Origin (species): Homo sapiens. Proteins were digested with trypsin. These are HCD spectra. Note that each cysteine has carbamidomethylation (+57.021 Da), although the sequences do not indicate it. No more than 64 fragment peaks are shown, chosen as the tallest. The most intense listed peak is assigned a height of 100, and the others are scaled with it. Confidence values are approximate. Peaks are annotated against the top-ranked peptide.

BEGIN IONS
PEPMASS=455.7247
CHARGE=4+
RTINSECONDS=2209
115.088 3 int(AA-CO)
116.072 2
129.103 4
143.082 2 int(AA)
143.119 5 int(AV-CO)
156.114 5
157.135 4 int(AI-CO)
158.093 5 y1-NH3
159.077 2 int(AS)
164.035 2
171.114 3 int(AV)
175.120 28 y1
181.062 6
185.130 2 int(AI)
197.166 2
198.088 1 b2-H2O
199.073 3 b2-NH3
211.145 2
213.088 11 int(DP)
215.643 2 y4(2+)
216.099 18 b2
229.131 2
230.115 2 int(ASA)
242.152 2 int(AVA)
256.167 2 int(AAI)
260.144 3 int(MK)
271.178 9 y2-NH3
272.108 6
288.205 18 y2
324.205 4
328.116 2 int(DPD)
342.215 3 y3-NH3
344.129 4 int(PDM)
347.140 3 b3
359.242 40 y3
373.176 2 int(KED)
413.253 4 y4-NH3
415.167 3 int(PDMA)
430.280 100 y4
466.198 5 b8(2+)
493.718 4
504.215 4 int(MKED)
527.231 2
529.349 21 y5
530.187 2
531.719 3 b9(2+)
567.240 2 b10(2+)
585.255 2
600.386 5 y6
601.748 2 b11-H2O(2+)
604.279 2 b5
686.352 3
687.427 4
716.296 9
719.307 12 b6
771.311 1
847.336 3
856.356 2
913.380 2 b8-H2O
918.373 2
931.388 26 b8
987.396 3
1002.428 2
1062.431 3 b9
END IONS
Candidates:
1. SQMKEDPDMASAVAAIR | very high
Modifications: none
Calculated monoisotopic mass: 1818.8604 Da
Mass error: +5.1 ppm
Cleavages seen: 13 of 16
From protein: Translation initiation factor eIF2B subunit alpha (EIF2B1, Q14232)
Position in protein: 12-28
Protein's organism: Homo sapiens